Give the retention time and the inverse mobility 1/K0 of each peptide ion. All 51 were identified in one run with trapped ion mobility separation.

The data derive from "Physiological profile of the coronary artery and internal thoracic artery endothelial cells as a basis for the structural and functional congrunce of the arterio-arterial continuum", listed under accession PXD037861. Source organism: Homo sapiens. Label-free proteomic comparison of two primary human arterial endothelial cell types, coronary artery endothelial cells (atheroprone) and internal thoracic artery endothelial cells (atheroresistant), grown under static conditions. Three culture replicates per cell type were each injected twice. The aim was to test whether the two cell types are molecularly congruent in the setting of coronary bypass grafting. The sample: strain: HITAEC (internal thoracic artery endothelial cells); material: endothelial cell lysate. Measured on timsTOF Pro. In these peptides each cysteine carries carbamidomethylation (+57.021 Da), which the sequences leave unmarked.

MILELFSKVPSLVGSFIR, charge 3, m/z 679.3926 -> 1/K0 0.967, RT 46.7 min
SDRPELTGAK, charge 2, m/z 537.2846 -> 1/K0 0.887, RT 7.3 min
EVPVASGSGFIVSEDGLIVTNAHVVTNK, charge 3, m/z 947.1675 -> 1/K0 1.184, RT 32.2 min
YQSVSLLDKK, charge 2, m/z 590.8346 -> 1/K0 0.937, RT 13.7 min
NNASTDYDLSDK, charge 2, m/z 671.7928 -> 1/K0 0.936, RT 10.6 min
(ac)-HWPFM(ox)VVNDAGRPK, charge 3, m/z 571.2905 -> 1/K0 0.870, RT 26.6 min
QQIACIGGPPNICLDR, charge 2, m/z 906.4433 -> 1/K0 1.105, RT 25.7 min
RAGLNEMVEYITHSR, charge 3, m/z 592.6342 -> 1/K0 0.885, RT 27.6 min
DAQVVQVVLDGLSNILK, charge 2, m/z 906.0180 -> 1/K0 1.209, RT 47.4 min
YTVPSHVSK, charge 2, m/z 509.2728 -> 1/K0 0.863, RT 8.8 min
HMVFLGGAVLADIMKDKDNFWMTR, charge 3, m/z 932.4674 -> 1/K0 1.141, RT 41.4 min
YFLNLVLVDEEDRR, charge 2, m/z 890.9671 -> 1/K0 1.180, RT 32.8 min
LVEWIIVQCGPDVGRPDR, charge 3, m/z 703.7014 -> 1/K0 0.919, RT 30.4 min
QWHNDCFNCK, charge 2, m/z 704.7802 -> 1/K0 0.963, RT 10.3 min
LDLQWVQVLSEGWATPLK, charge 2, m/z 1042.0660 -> 1/K0 1.229, RT 46.7 min
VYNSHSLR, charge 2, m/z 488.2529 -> 1/K0 0.870, RT 6.8 min
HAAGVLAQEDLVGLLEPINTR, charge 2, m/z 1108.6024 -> 1/K0 1.261, RT 35.8 min
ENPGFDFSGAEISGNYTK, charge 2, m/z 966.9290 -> 1/K0 1.139, RT 26.4 min
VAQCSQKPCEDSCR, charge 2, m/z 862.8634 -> 1/K0 1.059, RT 6.0 min
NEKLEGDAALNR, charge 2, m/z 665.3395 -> 1/K0 0.959, RT 9.6 min
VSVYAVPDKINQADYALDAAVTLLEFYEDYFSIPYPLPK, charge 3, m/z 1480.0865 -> 1/K0 1.253, RT 47.5 min
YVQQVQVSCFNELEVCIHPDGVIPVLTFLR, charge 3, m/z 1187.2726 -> 1/K0 1.171, RT 46.0 min
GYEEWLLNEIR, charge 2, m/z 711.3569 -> 1/K0 1.011, RT 35.5 min
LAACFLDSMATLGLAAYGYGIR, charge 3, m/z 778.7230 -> 1/K0 1.067, RT 46.6 min
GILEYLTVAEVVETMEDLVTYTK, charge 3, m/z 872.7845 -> 1/K0 1.092, RT 47.8 min
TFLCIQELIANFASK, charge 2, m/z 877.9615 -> 1/K0 1.123, RT 46.8 min
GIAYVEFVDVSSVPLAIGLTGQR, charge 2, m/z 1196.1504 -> 1/K0 1.275, RT 44.1 min
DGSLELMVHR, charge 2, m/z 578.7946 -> 1/K0 0.895, RT 18.4 min
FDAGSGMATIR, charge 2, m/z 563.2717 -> 1/K0 0.876, RT 16.8 min
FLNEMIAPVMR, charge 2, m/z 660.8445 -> 1/K0 0.950, RT 30.1 min
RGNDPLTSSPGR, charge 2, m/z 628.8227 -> 1/K0 0.942, RT 11.0 min
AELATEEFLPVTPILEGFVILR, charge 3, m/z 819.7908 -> 1/K0 1.067, RT 47.1 min
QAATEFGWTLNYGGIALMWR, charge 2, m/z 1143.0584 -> 1/K0 1.257, RT 44.7 min
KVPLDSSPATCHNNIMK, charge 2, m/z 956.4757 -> 1/K0 1.114, RT 12.8 min
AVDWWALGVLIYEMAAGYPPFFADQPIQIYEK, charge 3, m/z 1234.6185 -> 1/K0 1.207, RT 47.9 min
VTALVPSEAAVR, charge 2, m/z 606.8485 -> 1/K0 0.927, RT 18.3 min
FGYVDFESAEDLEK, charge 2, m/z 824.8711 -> 1/K0 1.071, RT 29.2 min
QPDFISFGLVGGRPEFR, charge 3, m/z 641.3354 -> 1/K0 0.924, RT 33.7 min
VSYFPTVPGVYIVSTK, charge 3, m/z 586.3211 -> 1/K0 0.858, RT 34.9 min
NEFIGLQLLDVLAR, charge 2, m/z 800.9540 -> 1/K0 1.065, RT 46.8 min
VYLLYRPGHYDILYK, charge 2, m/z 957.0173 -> 1/K0 1.207, RT 26.7 min
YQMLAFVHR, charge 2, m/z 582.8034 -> 1/K0 0.916, RT 22.5 min
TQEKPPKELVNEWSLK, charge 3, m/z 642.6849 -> 1/K0 0.935, RT 20.2 min
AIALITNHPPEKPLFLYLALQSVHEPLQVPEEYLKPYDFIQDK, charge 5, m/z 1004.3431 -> 1/K0 1.170, RT 44.8 min
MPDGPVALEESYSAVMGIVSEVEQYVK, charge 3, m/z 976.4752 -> 1/K0 1.174, RT 47.7 min
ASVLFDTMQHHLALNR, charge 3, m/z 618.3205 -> 1/K0 0.880, RT 25.8 min
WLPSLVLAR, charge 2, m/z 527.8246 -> 1/K0 0.868, RT 32.5 min
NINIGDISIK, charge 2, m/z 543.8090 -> 1/K0 0.857, RT 26.9 min
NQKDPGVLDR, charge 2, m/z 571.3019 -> 1/K0 0.891, RT 8.0 min
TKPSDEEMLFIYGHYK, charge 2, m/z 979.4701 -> 1/K0 1.157, RT 25.1 min
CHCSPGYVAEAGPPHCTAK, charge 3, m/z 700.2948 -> 1/K0 0.973, RT 9.8 min